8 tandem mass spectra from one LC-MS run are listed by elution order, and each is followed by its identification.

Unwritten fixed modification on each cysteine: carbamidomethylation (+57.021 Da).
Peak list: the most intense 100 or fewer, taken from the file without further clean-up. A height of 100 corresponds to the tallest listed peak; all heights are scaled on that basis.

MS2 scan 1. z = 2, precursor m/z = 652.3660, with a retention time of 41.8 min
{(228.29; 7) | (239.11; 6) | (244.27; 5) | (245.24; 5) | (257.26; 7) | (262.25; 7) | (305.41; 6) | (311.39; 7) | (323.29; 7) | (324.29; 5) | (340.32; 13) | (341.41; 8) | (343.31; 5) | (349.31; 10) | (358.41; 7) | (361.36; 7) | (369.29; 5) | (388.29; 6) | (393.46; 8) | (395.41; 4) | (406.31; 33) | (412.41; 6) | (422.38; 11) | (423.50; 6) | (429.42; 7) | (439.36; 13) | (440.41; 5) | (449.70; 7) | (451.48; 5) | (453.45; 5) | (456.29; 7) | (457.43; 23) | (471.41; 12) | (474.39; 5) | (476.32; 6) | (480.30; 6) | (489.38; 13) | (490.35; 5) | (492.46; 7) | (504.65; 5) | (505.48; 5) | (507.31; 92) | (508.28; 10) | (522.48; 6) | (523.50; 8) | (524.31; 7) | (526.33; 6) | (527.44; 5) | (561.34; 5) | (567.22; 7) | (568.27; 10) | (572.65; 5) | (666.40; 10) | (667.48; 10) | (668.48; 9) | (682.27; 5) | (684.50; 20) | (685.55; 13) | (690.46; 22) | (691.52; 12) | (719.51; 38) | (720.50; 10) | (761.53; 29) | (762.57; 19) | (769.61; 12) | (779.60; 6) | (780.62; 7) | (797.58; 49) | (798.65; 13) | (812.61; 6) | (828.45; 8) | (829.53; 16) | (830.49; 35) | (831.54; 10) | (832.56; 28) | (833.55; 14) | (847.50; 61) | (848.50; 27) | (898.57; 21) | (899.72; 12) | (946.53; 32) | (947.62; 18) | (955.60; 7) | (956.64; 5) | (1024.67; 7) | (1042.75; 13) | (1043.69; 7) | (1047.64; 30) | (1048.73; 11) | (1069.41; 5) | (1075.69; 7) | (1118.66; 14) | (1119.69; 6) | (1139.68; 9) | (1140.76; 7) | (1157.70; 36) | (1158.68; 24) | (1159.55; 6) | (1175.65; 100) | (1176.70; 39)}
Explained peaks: y2+ +DK = 262.25, y3+ +S = 349.31, y4+ +G = 406.31, y5+ +T = 507.31, y7+ +VI = 719.51, y8+ +Q = 847.50, y9+ +V = 946.53, y10+ +T = 1047.64, y11+ +A = 1118.66, y12+ +G = 1175.65, b3+ +KGA = 257.26, b4+ +T = 358.41, b5+ +V = 457.43, b7+ +QV = 684.50, b8+ +I = 797.58, b9+ +T = 898.57, b10+ +G = 955.60, b11+ +S = 1042.75, b12+ +D = 1157.70, y2-H2O+ = 244.27, y4-H2O+ = 388.29, y5-H2O+ = 489.38, y8-H2O+ = 829.53, y8-NH3+ = 830.49, b4-H2O+ = 340.32, b5-H2O+ = 439.36, b7-H2O+ = 666.40, b7-NH3+ = 667.48, b8-H2O+ = 779.60, b8-NH3+ = 780.62, b11-H2O+ = 1024.67, b12-H2O+ = 1139.68, a5+ = 429.42, a8+ = 769.61, y5+ isotope = 508.28, y7+ isotope = 720.50, b8+ isotope = 798.65, y8-NH3+ isotope = 831.54, y8+ isotope = 848.50, b9+ isotope = 899.72, y9+ isotope = 947.62, b10+ isotope = 956.64, b11+ isotope = 1043.69, y10+ isotope = 1048.73, y11+ isotope = 1119.69, y12+ isotope = 1176.70
Possible peptides:
* KGATVQVITGSDK, 99%
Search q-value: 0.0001
Observed mass: 1302.717 Da
Residues whose order the peaks leave open: none

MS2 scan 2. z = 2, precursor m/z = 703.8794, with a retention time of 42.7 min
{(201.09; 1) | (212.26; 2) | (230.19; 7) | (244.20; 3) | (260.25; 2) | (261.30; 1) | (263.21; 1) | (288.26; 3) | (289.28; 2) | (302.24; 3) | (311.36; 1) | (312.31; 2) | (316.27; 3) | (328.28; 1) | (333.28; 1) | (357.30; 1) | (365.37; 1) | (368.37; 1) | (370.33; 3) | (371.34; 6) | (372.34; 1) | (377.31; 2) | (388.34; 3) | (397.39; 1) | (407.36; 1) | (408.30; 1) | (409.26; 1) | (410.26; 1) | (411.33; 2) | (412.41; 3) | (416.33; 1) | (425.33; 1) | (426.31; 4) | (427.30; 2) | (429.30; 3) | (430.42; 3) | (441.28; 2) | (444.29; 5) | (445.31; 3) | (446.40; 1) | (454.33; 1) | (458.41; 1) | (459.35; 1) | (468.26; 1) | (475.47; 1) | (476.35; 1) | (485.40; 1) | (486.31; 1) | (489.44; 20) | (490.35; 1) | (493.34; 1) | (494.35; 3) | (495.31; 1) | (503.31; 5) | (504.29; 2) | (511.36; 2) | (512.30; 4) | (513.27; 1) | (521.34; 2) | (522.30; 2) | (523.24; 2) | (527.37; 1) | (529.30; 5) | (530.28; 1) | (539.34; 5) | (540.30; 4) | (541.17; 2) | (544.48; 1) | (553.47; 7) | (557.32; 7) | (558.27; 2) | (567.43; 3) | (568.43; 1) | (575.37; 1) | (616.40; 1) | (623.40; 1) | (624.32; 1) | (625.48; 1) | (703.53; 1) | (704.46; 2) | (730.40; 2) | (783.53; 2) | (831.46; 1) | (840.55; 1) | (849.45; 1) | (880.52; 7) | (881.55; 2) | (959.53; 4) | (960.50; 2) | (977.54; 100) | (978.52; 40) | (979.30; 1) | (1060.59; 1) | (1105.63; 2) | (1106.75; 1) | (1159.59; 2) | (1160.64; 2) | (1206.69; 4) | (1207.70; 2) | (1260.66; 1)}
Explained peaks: y5+ = 567.43, y9+ = 977.54, y9++ = 489.44, y10++ +K = 553.47, y11+ +T = 1206.69, b3+ +TVT = 302.24, b11+ = 1159.59, y2-H2O+ = 230.19, y9-H2O+ = 959.53, b4-H2O+ = 412.41, y5+ isotope = 568.43, y9+ isotope = 978.52, b11+ isotope = 1160.64, y11+ isotope = 1207.70
Possible peptides:
* TVTKPPSEGYVTK, 99%
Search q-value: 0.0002
Observed mass: 1405.744 Da
Residues whose order the peaks leave open: T1-V2, P5-E8, G9-V11, T12-K13

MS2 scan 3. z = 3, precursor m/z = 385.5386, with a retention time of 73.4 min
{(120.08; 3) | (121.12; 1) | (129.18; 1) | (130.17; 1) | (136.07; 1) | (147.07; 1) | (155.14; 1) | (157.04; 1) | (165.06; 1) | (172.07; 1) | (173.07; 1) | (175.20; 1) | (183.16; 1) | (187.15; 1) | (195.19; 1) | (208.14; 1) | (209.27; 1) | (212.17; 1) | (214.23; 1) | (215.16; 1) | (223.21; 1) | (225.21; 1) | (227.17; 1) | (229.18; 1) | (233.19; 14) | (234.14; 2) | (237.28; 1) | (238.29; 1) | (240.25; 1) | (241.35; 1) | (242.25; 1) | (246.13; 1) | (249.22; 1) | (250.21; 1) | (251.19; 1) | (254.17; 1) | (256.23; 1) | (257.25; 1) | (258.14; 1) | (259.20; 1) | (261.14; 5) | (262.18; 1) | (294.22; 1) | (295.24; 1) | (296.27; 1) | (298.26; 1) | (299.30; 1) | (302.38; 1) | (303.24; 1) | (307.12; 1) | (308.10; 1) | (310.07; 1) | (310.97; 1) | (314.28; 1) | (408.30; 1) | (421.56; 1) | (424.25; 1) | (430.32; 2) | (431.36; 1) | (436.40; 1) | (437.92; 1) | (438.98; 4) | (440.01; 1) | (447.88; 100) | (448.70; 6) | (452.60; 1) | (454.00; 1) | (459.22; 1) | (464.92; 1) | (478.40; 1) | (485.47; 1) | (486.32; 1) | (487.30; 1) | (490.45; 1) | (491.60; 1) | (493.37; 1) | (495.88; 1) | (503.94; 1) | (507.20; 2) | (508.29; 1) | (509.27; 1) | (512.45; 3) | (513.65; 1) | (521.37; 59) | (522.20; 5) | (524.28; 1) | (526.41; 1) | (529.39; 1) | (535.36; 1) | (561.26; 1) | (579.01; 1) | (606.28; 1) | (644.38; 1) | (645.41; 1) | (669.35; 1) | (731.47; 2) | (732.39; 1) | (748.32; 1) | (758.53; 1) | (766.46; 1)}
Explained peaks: y4+ = 507.20, y7++ +YSH = 447.88, y8++ +F = 521.37, b2+ +LF = 261.14, y7-H2O++ = 438.98, y8-H2O++ = 512.45, a2+ = 233.19, immonium F = 120.08, y4+ isotope = 508.29
Possible peptides:
* LFYSHVNFK, 99%
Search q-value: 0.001
Observed mass: 1153.594 Da
Residues whose order the peaks leave open: Y3-H5, V6-K9

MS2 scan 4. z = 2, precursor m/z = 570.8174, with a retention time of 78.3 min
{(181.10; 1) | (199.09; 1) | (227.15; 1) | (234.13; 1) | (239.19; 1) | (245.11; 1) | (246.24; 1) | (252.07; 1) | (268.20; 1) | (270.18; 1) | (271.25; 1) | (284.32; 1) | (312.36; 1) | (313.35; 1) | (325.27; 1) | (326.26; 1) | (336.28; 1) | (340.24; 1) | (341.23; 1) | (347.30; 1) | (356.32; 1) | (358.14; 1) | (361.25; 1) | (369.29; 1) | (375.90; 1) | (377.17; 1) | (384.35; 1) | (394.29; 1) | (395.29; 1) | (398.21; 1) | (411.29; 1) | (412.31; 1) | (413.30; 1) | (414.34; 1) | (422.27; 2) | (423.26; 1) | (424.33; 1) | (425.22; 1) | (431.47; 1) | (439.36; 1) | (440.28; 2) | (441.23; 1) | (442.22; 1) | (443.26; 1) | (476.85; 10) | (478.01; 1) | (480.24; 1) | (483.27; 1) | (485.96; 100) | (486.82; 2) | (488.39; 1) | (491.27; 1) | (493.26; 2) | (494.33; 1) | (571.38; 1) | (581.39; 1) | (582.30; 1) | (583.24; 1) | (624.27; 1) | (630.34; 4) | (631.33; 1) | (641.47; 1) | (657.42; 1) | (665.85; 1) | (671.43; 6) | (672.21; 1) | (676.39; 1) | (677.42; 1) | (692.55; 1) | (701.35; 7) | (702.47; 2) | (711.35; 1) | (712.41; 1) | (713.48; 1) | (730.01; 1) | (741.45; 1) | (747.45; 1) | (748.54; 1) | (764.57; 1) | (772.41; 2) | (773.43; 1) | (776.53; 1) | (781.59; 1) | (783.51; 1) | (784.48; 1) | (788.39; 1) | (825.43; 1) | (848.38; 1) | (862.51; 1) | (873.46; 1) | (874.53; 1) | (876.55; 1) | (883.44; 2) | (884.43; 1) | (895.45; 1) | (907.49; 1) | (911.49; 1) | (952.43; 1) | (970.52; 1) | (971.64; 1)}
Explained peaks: y6+ = 630.34, y7+ +A = 701.35, y8+ +A = 772.41, y10++ +PT = 485.96, b5+ = 440.28, y10-H2O++ = 476.85, b5+ isotope = 441.23, y6+ isotope = 631.33, y7+ isotope = 702.47, y8+ isotope = 773.43
Possible peptides:
* GLPTAAAPDLSK, 90%
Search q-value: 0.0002
Observed mass: 1139.620 Da
Residues whose order the peaks leave open: G1-L2, P3-T4, A7-K12

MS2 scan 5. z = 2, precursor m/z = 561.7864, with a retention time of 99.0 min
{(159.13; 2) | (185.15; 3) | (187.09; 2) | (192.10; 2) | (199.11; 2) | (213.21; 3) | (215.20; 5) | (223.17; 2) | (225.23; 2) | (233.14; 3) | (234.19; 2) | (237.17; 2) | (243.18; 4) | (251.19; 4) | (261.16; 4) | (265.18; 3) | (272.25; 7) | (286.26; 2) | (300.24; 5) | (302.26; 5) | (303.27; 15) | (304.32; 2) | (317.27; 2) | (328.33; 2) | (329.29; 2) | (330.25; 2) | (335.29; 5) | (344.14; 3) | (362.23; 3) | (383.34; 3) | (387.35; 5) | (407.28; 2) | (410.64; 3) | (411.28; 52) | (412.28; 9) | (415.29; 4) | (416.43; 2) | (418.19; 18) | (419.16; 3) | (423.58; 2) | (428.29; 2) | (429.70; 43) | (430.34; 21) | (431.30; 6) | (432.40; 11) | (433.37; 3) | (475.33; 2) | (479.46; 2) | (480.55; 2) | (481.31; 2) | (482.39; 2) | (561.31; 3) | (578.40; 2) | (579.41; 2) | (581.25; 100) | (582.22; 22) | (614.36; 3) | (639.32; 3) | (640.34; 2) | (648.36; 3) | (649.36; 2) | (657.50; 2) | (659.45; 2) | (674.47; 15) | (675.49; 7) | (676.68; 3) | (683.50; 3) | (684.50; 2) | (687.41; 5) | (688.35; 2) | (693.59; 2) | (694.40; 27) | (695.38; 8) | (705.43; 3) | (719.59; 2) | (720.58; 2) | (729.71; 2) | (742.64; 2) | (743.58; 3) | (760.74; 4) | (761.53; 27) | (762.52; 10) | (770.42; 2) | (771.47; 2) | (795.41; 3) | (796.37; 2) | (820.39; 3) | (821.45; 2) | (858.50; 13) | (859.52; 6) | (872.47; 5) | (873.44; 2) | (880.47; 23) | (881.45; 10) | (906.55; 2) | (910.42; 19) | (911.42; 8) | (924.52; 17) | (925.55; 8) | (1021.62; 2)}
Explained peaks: y2+ +QR = 303.27, y3+ +D = 418.19, y4+ +Y = 581.25, y5+ +I = 694.40, y6+ +W = 880.47, b2+ +EI = 243.18, b5+ +WIY = 705.43, b6+ +D = 820.39, b3-H2O+ = 411.28, b5-H2O+ = 687.41, a2+ = 215.20, b3-H2O+ isotope = 412.28, y3+ isotope = 419.16, y4+ isotope = 582.22, b5-H2O+ isotope = 688.35, y5+ isotope = 695.38, b6+ isotope = 821.45, y6+ isotope = 881.45
Possible peptides:
* EIWIYDQR, 98%
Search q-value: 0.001
Observed mass: 1121.558 Da
Residues whose order the peaks leave open: E1-I2, Q7-R8

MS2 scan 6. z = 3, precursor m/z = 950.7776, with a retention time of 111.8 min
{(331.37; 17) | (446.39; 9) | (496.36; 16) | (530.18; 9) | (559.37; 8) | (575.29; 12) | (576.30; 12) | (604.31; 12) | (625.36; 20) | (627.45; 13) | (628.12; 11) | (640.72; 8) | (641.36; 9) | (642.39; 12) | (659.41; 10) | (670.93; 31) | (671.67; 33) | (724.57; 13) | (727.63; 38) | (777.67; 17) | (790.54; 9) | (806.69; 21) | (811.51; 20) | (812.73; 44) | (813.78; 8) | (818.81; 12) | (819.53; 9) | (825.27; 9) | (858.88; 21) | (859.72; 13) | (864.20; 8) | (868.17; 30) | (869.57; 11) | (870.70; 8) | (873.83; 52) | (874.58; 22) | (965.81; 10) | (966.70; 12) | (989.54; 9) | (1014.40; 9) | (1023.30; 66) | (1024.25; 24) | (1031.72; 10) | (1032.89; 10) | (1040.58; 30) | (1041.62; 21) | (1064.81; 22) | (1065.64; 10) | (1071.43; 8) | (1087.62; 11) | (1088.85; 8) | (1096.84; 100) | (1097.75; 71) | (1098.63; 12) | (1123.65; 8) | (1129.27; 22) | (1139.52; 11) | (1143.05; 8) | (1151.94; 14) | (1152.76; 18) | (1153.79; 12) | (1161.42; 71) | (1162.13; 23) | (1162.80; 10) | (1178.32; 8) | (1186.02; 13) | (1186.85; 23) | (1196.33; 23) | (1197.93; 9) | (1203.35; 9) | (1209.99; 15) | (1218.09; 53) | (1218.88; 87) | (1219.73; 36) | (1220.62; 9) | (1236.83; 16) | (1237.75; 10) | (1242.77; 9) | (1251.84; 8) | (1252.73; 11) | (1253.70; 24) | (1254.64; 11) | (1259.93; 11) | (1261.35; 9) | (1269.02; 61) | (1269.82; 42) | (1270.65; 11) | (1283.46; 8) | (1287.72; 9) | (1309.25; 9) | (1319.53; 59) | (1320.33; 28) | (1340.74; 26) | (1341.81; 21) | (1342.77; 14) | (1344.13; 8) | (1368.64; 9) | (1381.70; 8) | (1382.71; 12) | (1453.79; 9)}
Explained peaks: y3+ +LAK = 331.37, y4+ +D = 446.39, y5+ +E = 575.29, y7+ +HV = 811.51, y9+ +TQ = 1040.58, y10+ +V = 1139.52, y12+ +GG = 1253.70, y13+ +S = 1340.74, y13++ = 670.93, y14+ +I = 1453.79, y14++ = 727.63, y18++ = 965.81, y19++ +D = 1023.30, y20++ +M[Oxidation] = 1096.84, y21++ +E = 1161.42, y22++ +N = 1218.09, y22+++ = 812.73, y23++ +T = 1269.02, y24++ +T = 1319.53, b5+ = 530.18, b6+ +E = 659.41, b22++ = 1203.35, b6-H2O+ = 641.36, b14-H2O++ = 790.54, b23-H2O++ = 1251.84, a10+ = 1123.65, y9+ isotope = 1041.62, y12+ isotope = 1254.64, y13+ isotope = 1341.81
Possible peptides:
* VNTTNEM[Oxidation]DTEM[Oxidation]VISGGVTQHVEDLAK, 99%
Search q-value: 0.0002
Observed mass: 2849.311 Da
Residues whose order the peaks leave open: V1-N2, T9-V12, T18-Q19, H20-V21, L24-K26

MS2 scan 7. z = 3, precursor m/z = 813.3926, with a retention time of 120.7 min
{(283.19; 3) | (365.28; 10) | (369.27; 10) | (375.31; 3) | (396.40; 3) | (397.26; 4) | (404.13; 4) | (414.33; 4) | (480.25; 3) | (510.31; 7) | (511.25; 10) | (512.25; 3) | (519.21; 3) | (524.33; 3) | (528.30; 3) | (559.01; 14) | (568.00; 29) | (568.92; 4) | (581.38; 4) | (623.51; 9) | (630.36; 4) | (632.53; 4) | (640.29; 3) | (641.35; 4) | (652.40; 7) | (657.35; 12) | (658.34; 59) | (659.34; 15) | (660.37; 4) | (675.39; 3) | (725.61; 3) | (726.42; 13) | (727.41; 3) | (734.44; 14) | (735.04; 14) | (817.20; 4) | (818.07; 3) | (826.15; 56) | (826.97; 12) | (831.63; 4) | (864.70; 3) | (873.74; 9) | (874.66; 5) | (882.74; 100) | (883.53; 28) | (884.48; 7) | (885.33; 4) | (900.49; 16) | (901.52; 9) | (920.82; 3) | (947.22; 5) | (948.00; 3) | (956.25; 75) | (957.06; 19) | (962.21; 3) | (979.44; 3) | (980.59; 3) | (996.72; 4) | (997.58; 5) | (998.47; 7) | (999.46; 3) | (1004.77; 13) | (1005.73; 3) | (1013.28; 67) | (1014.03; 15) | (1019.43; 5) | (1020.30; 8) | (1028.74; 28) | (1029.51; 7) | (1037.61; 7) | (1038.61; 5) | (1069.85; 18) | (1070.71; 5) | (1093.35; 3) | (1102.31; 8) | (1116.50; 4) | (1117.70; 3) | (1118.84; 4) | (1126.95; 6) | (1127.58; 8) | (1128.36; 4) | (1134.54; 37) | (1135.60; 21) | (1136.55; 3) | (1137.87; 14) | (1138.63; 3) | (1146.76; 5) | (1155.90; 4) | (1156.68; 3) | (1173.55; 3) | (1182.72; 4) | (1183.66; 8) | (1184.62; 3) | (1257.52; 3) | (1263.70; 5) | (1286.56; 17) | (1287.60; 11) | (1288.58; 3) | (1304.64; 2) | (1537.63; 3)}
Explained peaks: y3+ +FAK = 365.28, y4+ +D = 480.25, y5+ +T = 581.38, y6+ +A = 652.40, y8+ +TF = 900.49, y10+ +PH = 1134.54, y10++ = 568.00, y11+ +E = 1263.70, y11++ = 632.53, y13+ +NC = 1537.63, y14++ +L = 826.15, y15++ +I = 882.74, y16++ +F = 956.25, y17++ +N = 1013.28, y18++ +I = 1069.85, b4+ = 414.33, b5+ +N = 528.30, b6+ +F = 675.39, b11+ = 1304.64, y10-H2O++ = 559.01, y11-H2O++ = 623.51, b3-H2O+ = 283.19, b5-NH3+ = 511.25, b6-H2O+ = 657.35, b6-NH3+ = 658.34, b9-H2O+ = 997.58, b9-NH3+ = 998.47, b11-H2O+ = 1286.56, b18-H2O++ = 1028.74, b20-H2O++ or b20-NH3++ = 1137.87, b5-NH3+ isotope = 512.25, b6-NH3+ isotope = 659.34, b9-NH3+ isotope = 999.46, y10+ isotope = 1135.60, b11-H2O+ isotope = 1287.60
Possible peptides:
* QGDINFILNCEPHTFATDFAK, 99%
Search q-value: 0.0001
Observed mass: 2437.156 Da
Residues whose order the peaks leave open: Q1-D3, N9-C10, P12-H13, T14-F15, F19-K21

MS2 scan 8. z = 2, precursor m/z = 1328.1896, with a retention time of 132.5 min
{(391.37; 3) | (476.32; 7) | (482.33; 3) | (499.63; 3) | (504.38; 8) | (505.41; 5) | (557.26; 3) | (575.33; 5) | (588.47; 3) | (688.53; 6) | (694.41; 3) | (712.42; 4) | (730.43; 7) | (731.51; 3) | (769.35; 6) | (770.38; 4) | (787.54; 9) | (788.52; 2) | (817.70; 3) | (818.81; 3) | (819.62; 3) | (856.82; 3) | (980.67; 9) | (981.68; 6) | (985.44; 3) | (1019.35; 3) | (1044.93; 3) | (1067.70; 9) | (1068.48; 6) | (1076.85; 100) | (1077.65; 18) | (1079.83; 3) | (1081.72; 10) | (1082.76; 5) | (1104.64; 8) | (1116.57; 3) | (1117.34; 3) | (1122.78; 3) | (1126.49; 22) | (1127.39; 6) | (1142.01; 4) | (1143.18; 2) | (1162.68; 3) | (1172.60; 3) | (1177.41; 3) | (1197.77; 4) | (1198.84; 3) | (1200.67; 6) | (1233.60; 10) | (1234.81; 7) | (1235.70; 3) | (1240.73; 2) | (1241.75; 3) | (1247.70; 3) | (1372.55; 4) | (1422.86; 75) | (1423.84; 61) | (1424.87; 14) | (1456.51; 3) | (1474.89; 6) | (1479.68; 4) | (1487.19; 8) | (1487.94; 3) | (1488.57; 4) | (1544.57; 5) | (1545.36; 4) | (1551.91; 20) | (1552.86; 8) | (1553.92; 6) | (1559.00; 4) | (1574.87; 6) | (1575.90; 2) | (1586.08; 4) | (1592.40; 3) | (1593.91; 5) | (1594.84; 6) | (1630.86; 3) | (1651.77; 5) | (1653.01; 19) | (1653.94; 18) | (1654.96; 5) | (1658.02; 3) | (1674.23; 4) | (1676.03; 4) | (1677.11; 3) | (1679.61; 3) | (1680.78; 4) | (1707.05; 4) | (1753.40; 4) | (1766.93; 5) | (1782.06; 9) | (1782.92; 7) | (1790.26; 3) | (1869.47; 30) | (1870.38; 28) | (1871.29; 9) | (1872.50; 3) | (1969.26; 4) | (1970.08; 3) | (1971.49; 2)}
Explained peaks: y5+ = 575.33, y7+ +EL = 817.70, y8+ +Y = 980.67, y9+ +T = 1081.72, y12+ +PIM = 1422.86, y13+ +E = 1551.91, y14+ +T = 1653.01, y15+ +E = 1782.06, y19++ = 1076.85, y20++ +V = 1126.49, b5+ = 504.38, b8+ +PSV = 787.54, b11+ +SET = 1104.64, b12+ +E = 1233.60, b15+ +PIM = 1574.87, b16+ +T = 1676.03, y19-H2O++ = 1067.70, a5+ = 476.32, b8+ isotope = 788.52, y8+ isotope = 981.68, y9+ isotope = 1082.76, y12+ isotope = 1423.84, y13+ isotope = 1552.86, b15+ isotope = 1575.90, y14+ isotope = 1653.94, b16+ isotope = 1677.11, y15+ isotope = 1782.92
Possible peptides:
* GYAIVPSVSETEPIMTYELTLSVR, 99%
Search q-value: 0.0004
Observed mass: 2654.365 Da
Residues whose order the peaks leave open: G1-I4, P6-V8, P13-M15, E18-L19, T20-R24

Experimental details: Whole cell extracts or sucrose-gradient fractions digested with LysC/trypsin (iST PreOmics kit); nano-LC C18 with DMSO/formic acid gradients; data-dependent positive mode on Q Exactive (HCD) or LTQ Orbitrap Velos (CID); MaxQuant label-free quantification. The sample: organism: Bdellovibrio bacteriovorus; material: cells; extract: sucrose gradient top fraction (soluble cytosolic proteins); method: LTQ Orbitrap Velos, CID, 120 min stepped gradient. The proteins were cleaved with trypsin. How were the ions fragmented? By CID. Fragment masses are of low resolution, good to about 0.5 m/z.